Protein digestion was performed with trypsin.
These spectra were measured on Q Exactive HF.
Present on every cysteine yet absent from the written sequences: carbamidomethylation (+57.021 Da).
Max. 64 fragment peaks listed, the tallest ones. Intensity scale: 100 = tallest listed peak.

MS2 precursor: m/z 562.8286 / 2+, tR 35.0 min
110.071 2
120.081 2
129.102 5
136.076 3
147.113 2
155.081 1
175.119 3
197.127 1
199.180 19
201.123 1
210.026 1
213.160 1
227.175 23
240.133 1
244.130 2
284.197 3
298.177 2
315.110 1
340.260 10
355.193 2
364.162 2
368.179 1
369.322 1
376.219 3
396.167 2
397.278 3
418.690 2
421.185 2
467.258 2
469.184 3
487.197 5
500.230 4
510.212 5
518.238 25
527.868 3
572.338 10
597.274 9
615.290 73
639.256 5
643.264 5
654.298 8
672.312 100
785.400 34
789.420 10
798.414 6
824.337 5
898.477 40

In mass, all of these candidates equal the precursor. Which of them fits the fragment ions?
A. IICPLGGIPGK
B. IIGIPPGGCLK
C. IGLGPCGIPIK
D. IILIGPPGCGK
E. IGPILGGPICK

Option: D; peptide: IILIGPPGCGK. Matching the b and y ions to the spectrum gives 3 for A, 5 for B, 2 for C, 10 for D and 1 for E.

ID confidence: secure, 99%
Ions assigned: 672.31 is y7, 615.29 is y6, 898.48 is y9, 785.40 is y8, 518.24 is y5, 227.18 is b2, 199.18 is a2, 340.26 is b3, 129.10 is y1-H2O, 469.18 is int(PPGCG), 284.20 is int(LIG), 397.28 is int(ILIG), 421.19 is y4, 147.11 is y1, 364.16 is y3, 155.08 is int(GP), 315.11 is int(PGC)